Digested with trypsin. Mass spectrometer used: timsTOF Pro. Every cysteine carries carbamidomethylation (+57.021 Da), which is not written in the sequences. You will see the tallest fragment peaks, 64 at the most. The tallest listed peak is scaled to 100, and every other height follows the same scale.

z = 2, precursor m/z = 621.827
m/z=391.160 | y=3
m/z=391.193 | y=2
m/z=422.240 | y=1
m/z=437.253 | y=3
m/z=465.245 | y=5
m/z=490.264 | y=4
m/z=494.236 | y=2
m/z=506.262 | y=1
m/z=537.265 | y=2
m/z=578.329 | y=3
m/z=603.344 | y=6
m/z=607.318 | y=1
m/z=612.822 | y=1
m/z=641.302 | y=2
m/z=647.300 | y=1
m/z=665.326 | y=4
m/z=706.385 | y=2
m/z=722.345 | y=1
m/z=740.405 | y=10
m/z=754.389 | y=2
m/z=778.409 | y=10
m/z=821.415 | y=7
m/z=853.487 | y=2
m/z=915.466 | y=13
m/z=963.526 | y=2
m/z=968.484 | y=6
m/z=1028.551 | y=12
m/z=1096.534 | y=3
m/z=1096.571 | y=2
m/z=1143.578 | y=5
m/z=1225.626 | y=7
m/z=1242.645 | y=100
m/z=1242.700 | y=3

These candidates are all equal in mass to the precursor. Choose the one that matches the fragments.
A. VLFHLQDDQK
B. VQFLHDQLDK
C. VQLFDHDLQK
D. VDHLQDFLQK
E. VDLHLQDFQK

Answer: E
Matched b and y fragment ions: 3 for A, 2 for B, 3 for C, 6 for D and 13 for E.

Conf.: confident
What each peak is:
  422.240 y3
  537.265 y4
  665.326 y5
  778.409 y6
  915.466 y7
  1028.551 y8
  1143.578 y9
  465.245 b4
  578.329 b5
  706.385 b6
  821.415 b7
  968.484 b8
  1096.534 b9
  506.262 y8-NH3^2+
  437.253 a4
  612.822 parent-H2O^2+
  1242.645 parent
  494.236 int(HLQD)
Probable co-eluting peptide: FDQLHIVSER (2+, m/z 622.33): b3 391.160, y3 391.193, y4 490.264, y5 603.344, b5 641.302, y6 740.405, b6 754.389, y7 853.487, y9 1096.571